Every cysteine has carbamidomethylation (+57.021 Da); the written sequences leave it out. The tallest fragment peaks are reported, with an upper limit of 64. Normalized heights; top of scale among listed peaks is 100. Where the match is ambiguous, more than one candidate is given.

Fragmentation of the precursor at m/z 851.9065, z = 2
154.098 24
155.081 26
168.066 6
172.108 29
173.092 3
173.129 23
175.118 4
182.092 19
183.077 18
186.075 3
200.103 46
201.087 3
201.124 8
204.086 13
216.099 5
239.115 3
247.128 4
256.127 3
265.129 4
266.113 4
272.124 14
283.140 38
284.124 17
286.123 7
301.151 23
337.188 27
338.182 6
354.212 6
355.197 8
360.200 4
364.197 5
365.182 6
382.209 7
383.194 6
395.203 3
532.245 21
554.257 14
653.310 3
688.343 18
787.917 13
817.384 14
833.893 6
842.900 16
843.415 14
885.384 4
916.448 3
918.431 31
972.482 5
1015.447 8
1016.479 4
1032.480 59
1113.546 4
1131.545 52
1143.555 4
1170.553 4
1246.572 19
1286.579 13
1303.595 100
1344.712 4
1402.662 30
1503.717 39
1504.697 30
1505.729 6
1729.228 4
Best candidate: QATVGDVNTERPGMLD
Est. probability: 0.99
Mods: none; Calculated monoisotopic mass: 1701.7992 Da; Precursor error: -0.4 ppm; Matched intensity: 75%; Backbone bonds with an ion: 11 of 15; Protein's organism: Equus caballus; Cleavage: one end was not made by the enzyme
Fragment ions:
y2: 247.128
y5: 532.245
y6: 688.343
y7: 817.384
y8: 918.431
y9: 1032.480
y10: 1131.545
y11: 1246.572
y12: 1303.595
y13: 1402.662
y14: 1503.717
b2: 200.103
b3: 301.151
y9-NH3: 1015.447
y10-H2O: 1113.546
y12-NH3: 1286.579
b2-H2O: 182.092
b2-NH3: 183.077
b3-H2O: 283.140
b3-NH3: 284.124
b4-H2O: 382.209
b4-NH3: 383.194
b6-H2O: 554.257
a2: 172.108
precursor-H2O²⁺: 842.900
int(PG): 155.081
int(AT): 173.092
int(TV-CO): 173.129
int(TV): 201.124
int(NT): 216.099
int(VGD): 272.124
int(PGM): 286.123

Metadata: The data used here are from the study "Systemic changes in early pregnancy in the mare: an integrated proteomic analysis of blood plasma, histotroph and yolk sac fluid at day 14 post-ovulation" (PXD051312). The biological material was derived from Equus caballus. Plasma lysed in Na2CO3 with inhibitors, sonicated, urea/thiourea denatured, reduced (DTT), alkylated (iodoacetamide), Lys-C/trypsin digested, lipids precipitated with formic acid, desalted; processed in batches of 12; LC-MS/MS on Orbitrap (Exactive Plus / Exploris 480). Proteins were proteolysed with trypsin. Fragmentation = HCD.